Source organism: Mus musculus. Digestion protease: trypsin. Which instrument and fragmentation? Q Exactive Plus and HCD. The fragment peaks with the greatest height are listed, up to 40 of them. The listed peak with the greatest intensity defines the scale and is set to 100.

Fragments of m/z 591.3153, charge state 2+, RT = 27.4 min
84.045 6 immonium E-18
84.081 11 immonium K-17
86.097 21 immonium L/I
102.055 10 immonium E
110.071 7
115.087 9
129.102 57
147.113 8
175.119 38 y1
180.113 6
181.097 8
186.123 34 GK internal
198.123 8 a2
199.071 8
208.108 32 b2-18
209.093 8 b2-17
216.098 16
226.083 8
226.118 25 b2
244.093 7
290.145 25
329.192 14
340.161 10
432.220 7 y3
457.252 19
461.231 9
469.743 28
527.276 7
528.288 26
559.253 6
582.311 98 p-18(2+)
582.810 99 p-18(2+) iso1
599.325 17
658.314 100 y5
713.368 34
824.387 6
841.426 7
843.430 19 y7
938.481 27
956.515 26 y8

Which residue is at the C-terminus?
Arginine (R).

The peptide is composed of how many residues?
The peptide is 10 residues long.

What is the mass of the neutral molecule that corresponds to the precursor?
Result 1180.616 Da; calc: (m/z − 1.00728) × 2.

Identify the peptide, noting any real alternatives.
* QPLGKPEQER [0.99]
Further peaks fit a co-eluting peptide: NEPQNAAGAPGR/2 at m/z 591.29, with 244.093 [b2] | 329.192 [y3] | 457.252 [y5] | 528.288 [y6] | 599.325 [y7] | 713.368 [y8] | 841.426 [y9] | 938.481 [y10]